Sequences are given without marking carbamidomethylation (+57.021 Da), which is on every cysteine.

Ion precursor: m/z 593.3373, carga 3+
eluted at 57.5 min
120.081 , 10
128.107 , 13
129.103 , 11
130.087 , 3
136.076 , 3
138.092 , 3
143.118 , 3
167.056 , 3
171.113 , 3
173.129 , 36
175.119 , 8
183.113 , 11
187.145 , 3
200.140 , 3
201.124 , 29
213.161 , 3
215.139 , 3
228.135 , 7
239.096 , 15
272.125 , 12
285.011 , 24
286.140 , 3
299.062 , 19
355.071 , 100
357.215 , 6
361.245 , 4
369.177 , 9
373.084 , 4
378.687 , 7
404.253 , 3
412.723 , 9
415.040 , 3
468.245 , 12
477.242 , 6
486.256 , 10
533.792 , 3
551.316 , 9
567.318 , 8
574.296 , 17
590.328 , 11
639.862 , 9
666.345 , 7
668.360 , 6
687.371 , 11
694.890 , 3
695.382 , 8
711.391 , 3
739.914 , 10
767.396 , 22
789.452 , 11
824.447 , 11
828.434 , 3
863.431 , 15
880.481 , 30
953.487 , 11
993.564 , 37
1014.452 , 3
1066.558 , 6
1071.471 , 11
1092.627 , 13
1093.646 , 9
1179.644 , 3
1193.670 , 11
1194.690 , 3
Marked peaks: 404.25 y3 +KEK, 551.32 y4 +F, 666.35 y5 +D, 767.40 y6 +T, 880.48 y7 +I, 993.56 y8 +I, 1092.63 y9 +V, 1193.67 y10 +T, 711.39 y12++ +DL, 739.91 y13++ +G, 789.45 y14++ +V, 201.12 b2 +VT, 357.22 b4 +VG, 129.10 y1-H2O, 130.09 y1-NH3, 183.11 b2-H2O, 567.32 b6-H2O, 668.36 b7-H2O, 173.13 a2, 272.13 int VGD, 286.14 int GDL, 120.08 imm. F
Best candidate: VTVGDLTVIITDFKEK
Confidence: 0.99
Formula: C81H136N18O26
Theoretical neutral mass: 1776.9873 Da
Precursor mass error: +1.5 ppm
Share of listed intensity explained: 42%
Organism: Homo sapiens
Order taken from the database: V1-T2, D5-L6, K14-K16

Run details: The biological source of the sample is Homo sapiens. Fragmentation type: HCD.